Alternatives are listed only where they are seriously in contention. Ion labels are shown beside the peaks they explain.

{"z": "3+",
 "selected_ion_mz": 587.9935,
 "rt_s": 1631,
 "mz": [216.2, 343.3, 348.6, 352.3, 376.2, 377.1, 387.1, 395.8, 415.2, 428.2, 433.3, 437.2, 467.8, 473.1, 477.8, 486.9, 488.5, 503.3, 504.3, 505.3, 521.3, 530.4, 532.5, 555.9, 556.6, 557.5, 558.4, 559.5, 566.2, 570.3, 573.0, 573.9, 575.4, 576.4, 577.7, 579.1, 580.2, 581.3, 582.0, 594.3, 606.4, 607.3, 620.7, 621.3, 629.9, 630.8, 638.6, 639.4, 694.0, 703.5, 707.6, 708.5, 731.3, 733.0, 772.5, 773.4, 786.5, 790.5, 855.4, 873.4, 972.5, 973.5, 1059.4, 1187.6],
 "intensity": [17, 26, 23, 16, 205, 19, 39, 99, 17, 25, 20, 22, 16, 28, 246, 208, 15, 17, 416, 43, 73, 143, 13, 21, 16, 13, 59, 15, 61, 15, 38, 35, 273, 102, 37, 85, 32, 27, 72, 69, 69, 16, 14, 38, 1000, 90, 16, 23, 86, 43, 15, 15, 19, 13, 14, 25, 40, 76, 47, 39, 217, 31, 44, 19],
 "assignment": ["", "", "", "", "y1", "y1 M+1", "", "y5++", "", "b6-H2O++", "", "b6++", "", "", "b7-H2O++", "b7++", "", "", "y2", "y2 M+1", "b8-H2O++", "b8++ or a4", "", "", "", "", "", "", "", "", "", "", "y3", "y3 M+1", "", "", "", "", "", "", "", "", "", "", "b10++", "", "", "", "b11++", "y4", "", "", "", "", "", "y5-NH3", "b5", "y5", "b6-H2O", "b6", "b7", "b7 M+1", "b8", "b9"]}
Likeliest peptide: (tmt)-TGVAC(nem)SVSQAQK(tmt)
Certainty: 99%
Close rivals: n/a
Modifications: a TMT 6/10/11-plex tag on the N-terminus, N-ethylmaleimide on C5 and a TMT 6/10/11-plex tag on K12; Share of listed intensity explained: 75%; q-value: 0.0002; Residues whose order the peaks leave open: T1-C5

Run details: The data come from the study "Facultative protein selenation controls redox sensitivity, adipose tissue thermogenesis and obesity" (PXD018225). The biological source of the sample is Mus musculus. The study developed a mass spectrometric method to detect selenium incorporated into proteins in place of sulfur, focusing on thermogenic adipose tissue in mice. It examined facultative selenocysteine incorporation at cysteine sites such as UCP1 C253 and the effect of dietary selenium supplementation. Enzyme: trypsin. Acquisition details: instrument LTQ Orbitrap Velos, fragmentation CID. The fragment scans are low resolution (about ±0.5 m/z).